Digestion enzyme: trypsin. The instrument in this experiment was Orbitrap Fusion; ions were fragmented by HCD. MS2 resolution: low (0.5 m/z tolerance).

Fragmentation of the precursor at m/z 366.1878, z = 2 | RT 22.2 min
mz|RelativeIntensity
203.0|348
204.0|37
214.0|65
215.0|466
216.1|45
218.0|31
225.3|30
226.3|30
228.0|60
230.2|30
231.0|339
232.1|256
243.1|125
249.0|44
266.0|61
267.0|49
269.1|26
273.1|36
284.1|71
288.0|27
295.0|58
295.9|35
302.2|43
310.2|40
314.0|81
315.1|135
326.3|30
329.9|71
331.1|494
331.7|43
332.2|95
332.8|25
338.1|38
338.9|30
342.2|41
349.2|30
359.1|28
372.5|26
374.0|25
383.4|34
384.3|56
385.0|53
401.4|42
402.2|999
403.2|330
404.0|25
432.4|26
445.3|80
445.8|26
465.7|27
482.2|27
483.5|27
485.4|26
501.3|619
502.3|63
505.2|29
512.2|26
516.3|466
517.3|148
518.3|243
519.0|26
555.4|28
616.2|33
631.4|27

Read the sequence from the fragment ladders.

Precursor: m/z 366.1878; charge: 2+; neutral mass: 730.361 Da.

y series, read from the C-terminus, starting from water plus a proton (19.018):
y2 232.1: +213.1 = perhaps G + R, or N + V (order unknown)
y3 331.1: +99.0 = V
y4 402.2: +71.1 = A
y5 501.3: +99.1 = V
From the final y ion to the full peptide (MH+): 230.1 = perhaps D + D, or E + T, or M + V (order unknown)

So far the sequence reads <gap 230.1>VAV<gap 213.1>, with masses in place of the unread parts.

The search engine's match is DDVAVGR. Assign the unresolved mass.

Gap 230.1 -> DD (230.054)
Gap 213.1 -> GR (213.123)
Total: 730.361 Da calculated, 730.361 Da from the precursor.

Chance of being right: 0.99
Peak identities: 203.0 -> a2+; 231.0 -> b2+; 232.1 -> y2+; 314.0 -> y3-NH3+; 331.1 -> y3+; 402.2 -> y4+; 403.2 -> y4+ isotope; 482.2 -> b5-H2O+; 501.3 -> y5+; 502.3 -> y5+ isotope